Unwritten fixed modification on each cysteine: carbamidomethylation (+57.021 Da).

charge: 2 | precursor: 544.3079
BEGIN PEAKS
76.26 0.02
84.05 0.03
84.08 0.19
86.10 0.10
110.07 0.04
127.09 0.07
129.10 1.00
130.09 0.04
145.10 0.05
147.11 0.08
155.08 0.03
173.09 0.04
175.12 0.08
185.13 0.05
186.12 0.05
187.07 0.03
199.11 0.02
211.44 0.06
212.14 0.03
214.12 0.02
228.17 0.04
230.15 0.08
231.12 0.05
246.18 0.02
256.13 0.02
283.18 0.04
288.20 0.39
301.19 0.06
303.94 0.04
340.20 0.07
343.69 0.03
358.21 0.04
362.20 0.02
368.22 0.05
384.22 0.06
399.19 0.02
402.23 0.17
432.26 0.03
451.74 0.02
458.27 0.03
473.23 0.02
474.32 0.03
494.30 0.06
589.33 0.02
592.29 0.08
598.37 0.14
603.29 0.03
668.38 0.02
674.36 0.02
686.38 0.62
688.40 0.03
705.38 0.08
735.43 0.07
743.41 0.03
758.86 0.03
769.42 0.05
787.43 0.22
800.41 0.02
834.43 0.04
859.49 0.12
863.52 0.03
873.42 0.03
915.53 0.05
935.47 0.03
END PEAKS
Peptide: ATKTPVSDLR
Estimated confidence: high, 99%
Elemental formula: C46H82N14O16
Intensity explained: 47%
Bond coverage: 6 of 9
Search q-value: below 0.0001
Protein's organism: Mus musculus
Observed mass: 1086.601 Da
Residues whose order the peaks leave open: A1-T2, V6-D8
Fragment assignments: immonium K-NH3 84.08, immonium L/I 86.10, a2 145.10, b2-H2O 155.08, b2 173.09, y1 175.12, TP internal 199.11, TK-H2O internal 212.14, TK internal 230.15, b3-H2O 283.18, y2 288.20, b3 301.19, y6++ 343.69, b4-H2O 384.22, PVSD internal 399.19, b4 402.23, y8++ 458.27, y4-NH3 473.23, y5 589.33, y6-H2O 668.38, y6 686.38, y7-H2O 769.42, y7 787.43, b8 800.41, y8 915.53
Likely co-fragmented peptide: GPTELTESQK, 2+, precursor 545.27. Ions: y1 147.11, b3 256.13, y3 362.20, y5 592.29, y6 705.38, y8 935.47

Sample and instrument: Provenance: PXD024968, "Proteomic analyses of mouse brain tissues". Sample from Mus musculus. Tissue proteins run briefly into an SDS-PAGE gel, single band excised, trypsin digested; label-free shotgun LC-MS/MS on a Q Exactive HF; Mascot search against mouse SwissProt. Protease used: trypsin. Spectra were recorded on Q Exactive HF using HCD fragmentation.